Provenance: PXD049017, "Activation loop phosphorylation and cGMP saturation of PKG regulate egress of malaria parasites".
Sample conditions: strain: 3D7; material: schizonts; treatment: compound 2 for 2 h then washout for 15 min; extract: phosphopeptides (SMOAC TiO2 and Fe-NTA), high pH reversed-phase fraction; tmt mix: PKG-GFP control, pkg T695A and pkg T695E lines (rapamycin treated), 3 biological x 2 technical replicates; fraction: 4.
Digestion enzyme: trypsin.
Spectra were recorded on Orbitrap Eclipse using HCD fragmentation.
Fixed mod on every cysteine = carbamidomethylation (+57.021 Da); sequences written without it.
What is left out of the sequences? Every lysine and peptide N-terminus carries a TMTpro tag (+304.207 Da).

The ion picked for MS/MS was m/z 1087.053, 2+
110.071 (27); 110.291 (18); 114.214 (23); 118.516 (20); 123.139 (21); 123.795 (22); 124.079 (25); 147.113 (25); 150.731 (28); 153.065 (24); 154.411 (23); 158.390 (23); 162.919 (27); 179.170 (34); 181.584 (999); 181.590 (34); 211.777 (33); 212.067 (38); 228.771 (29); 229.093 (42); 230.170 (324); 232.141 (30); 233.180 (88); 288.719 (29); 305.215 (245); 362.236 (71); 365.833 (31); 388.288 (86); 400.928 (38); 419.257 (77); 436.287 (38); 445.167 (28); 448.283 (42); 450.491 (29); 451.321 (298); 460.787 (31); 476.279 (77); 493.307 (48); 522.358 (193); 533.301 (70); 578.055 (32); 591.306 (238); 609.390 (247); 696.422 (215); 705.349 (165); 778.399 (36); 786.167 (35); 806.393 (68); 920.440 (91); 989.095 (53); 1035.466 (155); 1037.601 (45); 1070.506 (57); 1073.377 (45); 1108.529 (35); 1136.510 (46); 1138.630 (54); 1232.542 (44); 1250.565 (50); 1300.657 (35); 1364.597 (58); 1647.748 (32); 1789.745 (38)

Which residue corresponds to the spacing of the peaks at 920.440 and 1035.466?
The observed gap, 115.026, agrees with the residue mass of aspartate (D), 115.027.

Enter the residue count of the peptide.
15 residues.

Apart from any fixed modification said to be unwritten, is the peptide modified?
Modifications to report: none.

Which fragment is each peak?
y1 +K (451.321); y2 +A (522.358); y3 +S (609.390); y4 +S (696.422); y7 +NNL (1037.601); y8 +T (1138.630); b1 +G (362.236); b2 +N (476.279); b3 +D (591.306); b4 +N (705.349); b5 +T (806.393); b6 +N (920.440); b7 +D (1035.466); b8 +T (1136.510); b9 +N (1250.565); b10 +N (1364.597); b9-H2O (1232.542); a2 (448.283); a5 (778.399); int. NN (229.093); int. NDNT (445.167); cleaved tag (305.215)

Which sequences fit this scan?
#1 GNDNTNDTNNLSSAK - confident

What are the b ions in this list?
b1, b2, b3, b4, b5, b6, b7, b8, b9 and b10.

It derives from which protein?
Major facilitator superfamily-related transporter, putative (PF3D7_0614300, C6KSY4), residues 406 to 420.

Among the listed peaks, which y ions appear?
y1, y2, y3, y4, y7 and y8.

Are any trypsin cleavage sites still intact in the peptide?
Missed sites: 0.